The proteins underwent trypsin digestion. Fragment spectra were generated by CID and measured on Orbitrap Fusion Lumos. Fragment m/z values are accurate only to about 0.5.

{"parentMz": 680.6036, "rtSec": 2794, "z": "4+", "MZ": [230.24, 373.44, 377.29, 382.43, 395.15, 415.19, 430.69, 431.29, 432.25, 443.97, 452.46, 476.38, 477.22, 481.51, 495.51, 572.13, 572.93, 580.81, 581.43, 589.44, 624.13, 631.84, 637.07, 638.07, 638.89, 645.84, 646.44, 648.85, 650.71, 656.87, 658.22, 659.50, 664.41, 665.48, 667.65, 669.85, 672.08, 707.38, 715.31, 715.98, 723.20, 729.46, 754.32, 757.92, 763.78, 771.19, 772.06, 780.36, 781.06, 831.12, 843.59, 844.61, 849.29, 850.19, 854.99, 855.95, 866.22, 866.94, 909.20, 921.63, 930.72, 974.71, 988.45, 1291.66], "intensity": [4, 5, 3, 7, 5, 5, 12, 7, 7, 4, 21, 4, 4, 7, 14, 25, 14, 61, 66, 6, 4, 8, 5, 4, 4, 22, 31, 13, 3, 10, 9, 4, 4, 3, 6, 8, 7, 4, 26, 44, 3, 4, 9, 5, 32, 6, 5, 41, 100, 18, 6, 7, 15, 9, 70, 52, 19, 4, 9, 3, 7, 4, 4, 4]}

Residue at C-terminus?
Arginine, R.

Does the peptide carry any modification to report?
Yes, it carries a TMT 6/10/11-plex tag on the N-terminus, a TMT 6/10/11-plex tag on K16 and carbamidomethylation on C18.

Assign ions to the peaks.
- y3 +PC(cam)R, 432.25
- y5^2 +NK(tmt), 452.46
- y7^2 +QE, 580.81
- y10^2 +PGD, 715.31
- y13^2 +ATE, 866.22
- y14^2 +E, 930.72
- b1 +(tmt)-F, 377.29
- b2 +V, 476.38
- b3 +L, 589.44
- b4^2 +R, 373.44
- b5^2 +D, 430.69
- b6^2 +E, 495.51
- b8^2 +AT, 581.43
- b9^2 +E, 645.84
- b13^2, 844.61
- b14^2 +E, 909.20
- b16^3 +NK(tmt), 763.78
- b18^3 +PC(cam), 849.29
- y3-NH3, 415.19
- y9-H2O^2 or y9-NH3^2, 658.22
- b12^2 or y11^2, 780.36

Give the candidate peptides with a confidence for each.
(tmt)-FVLRDEATEPGDQENK(tmt)PC(cam)R (very high)

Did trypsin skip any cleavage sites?
Missed sites: 1, after R4.